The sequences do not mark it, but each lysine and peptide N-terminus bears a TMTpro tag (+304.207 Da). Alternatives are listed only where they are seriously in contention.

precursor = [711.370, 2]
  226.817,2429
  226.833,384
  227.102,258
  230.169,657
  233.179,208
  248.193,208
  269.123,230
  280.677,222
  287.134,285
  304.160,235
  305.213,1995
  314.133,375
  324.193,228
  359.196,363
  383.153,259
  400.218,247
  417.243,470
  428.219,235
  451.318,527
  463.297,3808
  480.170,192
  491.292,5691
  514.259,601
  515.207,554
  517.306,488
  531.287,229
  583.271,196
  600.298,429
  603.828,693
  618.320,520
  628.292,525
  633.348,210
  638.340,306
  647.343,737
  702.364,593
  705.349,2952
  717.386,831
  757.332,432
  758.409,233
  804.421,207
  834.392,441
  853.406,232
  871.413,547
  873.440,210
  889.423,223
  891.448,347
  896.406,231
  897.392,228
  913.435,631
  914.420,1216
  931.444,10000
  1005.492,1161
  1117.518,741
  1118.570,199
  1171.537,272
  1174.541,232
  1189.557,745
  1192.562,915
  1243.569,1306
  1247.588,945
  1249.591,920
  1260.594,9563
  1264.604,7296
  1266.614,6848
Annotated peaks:
m/z 304.16: y2
m/z 417.24: y3
m/z 531.29: y4
m/z 618.32: y5
m/z 705.35: y6
m/z 834.39: y7
m/z 931.44: y8
m/z 491.29: b1
m/z 717.39: b3
m/z 804.42: b4
m/z 891.45: b5
m/z 1005.49: b6
m/z 1118.57: b7
m/z 287.13: y2-NH3
m/z 400.22: y3-NH3
m/z 514.26: y4-NH3
m/z 913.44: y8-H2O
m/z 914.42: y8-NH3
m/z 873.44: b5-H2O
m/z 463.30: a1
m/z 702.36: precursor-H2O++
m/z 227.10: int PE
m/z 314.13: int PES
m/z 515.21: int PESSN
m/z 628.29: int PESSNL
m/z 305.21: cleaved tag
Candidate: WPESSNLER (almost certain, 99%)
Formula: C56[13C]7H97N15[15N]2O20
Calculated mass: 1420.7271 Da
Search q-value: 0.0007
Taxon: Bdellovibrio bacteriovorus
Observed mass: 1420.725 Da
Stretches of unproven order: E8-R9

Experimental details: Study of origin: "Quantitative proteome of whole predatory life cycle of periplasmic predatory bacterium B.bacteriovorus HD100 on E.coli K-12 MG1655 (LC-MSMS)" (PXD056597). organism=Bdellovibrio bacteriovorus HD100. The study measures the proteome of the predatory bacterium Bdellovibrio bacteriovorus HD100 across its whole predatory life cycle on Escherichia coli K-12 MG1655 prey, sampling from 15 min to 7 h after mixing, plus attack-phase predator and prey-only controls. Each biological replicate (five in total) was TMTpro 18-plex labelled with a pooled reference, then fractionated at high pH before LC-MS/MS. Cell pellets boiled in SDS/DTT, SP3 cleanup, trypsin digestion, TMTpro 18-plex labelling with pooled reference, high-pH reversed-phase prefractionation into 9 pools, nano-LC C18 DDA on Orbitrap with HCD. Recorded for this sample: strain: HD100 and K-12 MG1655; material: cell pellet; genotype: wild type; medium: Ca/HEPES buffer. Digestion was done with trypsin. The instrument was Orbitrap Fusion Lumos.